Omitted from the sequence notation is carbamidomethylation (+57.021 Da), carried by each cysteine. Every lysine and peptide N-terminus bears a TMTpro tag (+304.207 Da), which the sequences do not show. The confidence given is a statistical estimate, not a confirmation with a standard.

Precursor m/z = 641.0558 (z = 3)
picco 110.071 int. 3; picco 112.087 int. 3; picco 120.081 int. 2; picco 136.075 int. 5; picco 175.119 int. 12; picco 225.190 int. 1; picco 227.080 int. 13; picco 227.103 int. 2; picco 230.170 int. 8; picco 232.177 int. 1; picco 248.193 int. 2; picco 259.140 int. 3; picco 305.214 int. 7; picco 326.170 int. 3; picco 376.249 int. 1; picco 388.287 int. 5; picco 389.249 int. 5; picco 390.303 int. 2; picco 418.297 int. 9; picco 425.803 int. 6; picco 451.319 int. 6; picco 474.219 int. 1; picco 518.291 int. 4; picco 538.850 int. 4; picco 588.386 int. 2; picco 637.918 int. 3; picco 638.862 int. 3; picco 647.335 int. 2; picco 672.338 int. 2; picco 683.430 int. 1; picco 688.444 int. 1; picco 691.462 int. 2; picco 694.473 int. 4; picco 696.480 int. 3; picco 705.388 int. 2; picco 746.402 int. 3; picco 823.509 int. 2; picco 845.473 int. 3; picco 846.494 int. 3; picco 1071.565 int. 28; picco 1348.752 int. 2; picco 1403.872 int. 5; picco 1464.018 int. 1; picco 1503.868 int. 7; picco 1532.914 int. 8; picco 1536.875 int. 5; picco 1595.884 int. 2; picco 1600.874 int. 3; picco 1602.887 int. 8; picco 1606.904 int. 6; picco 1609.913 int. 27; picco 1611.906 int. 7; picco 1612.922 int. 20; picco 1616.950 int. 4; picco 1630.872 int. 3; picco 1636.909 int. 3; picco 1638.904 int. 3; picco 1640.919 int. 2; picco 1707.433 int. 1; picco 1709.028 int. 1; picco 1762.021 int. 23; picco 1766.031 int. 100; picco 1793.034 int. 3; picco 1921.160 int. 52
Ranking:
1. LKPEVVEELTR: 99%
Molecular formula: C74[13C]14H151N17[15N]4O25
Precursor mass error: -4.4 ppm
Share of listed intensity explained: 38%
Bonds covered: 9 of 10
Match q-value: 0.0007
Source protein: Neuronal calcium sensor 1 (Ncs1, P62168)
Order not fixed by the main ion series: P3-E4
Interpreted peaks:
* 112.087 = imm(R-NH3)
* 175.119 = y1
* 259.140 = y2-NH3
* 305.214 = cleaved tag
* 326.170 = internal PEV
* 389.249 = y3
* 390.303 = a1
* 418.297 = b1
* 425.803 = b2 2+
* 518.291 = y4
* 538.850 = b4 2+
* 588.386 = b5 2+
* 637.918 = b6 2+
* 647.335 = y5
* 746.402 = y6
* 823.509 = b9 2+
* 845.473 = y7
* 1071.565 = y9
* 1403.872 = b7
* 1503.868 = y10
* 1532.914 = b8
* 1921.160 = precursor

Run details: The origin of the sample is Rattus norvegicus. Sample details: material: primary neurons. Digestion: trypsin. The mass spectrometer was Orbitrap Exploris 480. Fragment peaks have been charge-reduced to 1+ wherever their charge could be determined.